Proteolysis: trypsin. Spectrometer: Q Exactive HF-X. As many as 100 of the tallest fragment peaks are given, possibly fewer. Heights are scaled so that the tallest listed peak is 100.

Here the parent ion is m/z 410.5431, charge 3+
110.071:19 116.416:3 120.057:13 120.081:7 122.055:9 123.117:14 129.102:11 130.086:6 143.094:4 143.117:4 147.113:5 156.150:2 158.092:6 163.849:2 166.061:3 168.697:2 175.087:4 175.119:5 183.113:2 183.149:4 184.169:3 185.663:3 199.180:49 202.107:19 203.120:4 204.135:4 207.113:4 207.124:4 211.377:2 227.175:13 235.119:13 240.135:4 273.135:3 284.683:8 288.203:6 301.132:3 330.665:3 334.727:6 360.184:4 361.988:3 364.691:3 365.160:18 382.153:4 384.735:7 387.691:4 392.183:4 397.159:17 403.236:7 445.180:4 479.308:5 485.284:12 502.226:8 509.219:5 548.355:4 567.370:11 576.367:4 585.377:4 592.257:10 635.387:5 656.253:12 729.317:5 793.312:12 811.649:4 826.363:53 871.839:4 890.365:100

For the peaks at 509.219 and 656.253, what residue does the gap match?
The spacing comes out at 147.034. That corresponds to methionine (M) with oxidation, residue mass 147.035.

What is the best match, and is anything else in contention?
IIIPHM(ox)C(cam)W(ox)K - 90%

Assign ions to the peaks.
110.07 = immonium H | 129.10 = y1-H2O | 130.09 = y1-NH3 | 147.11 = y1 | 199.18 = a2 | 207.12 = PH-CO internal | 227.18 = b2 | 235.12 = PH internal | 365.16 = y5-CH4SO^2 | 382.15 = PHM(ox) internal | 397.16 = y5^2 | 502.23 = y7^2 | 509.22 = y3 | 592.26 = y4-CH4SO | 656.25 = y4 | 729.32 = y5-CH4SO | 793.31 = y5 | 826.36 = y6-CH4SO | 890.37 = y6

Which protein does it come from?
Tertiapin (P56587), residues 8 to 16.